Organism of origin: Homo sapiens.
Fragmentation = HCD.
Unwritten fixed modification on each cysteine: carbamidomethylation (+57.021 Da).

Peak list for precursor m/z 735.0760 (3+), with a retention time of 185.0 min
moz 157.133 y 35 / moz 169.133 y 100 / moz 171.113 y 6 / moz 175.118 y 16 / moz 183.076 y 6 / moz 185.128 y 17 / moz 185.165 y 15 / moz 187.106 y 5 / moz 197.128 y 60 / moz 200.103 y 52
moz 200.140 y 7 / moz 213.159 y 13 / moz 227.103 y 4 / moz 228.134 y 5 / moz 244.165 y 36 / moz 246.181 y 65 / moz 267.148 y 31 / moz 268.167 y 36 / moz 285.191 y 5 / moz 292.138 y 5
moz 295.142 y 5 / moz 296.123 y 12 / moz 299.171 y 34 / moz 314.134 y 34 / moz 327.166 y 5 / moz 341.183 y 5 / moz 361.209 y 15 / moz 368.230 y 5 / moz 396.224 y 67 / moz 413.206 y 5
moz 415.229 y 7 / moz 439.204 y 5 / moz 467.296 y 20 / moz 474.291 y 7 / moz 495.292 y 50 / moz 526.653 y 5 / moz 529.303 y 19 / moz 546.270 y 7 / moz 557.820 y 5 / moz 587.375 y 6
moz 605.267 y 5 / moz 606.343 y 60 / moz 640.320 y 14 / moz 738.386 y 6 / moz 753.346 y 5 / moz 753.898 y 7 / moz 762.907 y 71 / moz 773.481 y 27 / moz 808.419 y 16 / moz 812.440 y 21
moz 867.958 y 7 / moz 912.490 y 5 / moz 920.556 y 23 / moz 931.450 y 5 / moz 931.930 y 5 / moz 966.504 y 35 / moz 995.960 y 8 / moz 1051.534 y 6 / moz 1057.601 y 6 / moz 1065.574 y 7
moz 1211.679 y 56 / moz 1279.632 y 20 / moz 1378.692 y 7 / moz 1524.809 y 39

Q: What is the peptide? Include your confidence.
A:
1. ALPVAQVPTDPGHFSVLLDVK | very strong, 99%

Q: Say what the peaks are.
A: 157.133 (a2), 185.128 (b2), 246.181 (y2), 268.167 (internal PVA), 285.191 (y5-H2O²⁺), 292.138 (internal PGH), 296.123 (internal PTD-H2O), 299.171 (internal VAQ), 314.134 (internal PTD), 361.209 (y3), 396.224 (internal PVAQ), 413.206 (internal VPTD), 474.291 (y4), 495.292 (internal PVAQV), 529.303 (y9²⁺), 557.820 (y10²⁺), 587.375 (y5), 605.267 (internal PTDPGH), 606.343 (y11²⁺), 753.898 (y14-H2O²⁺), 762.907 (y14²⁺), 773.481 (y7), 812.440 (y15²⁺), 867.958 (y16-NH3²⁺), 920.556 (y8), 1057.601 (y9), 1211.679 (y11), 1524.809 (y14)

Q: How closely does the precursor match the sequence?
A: The computed m/z is 735.0756; the error is therefore +0.6 ppm.

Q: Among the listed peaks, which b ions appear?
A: b2.

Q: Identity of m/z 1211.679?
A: The peak at m/z 1211.679 is assigned to y11, which represents the last 11 residues (PGHFSVLLDVK), charge 1+.

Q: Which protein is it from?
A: Heat shock protein beta-6 (HSPB6, O14558), residues 61 to 81.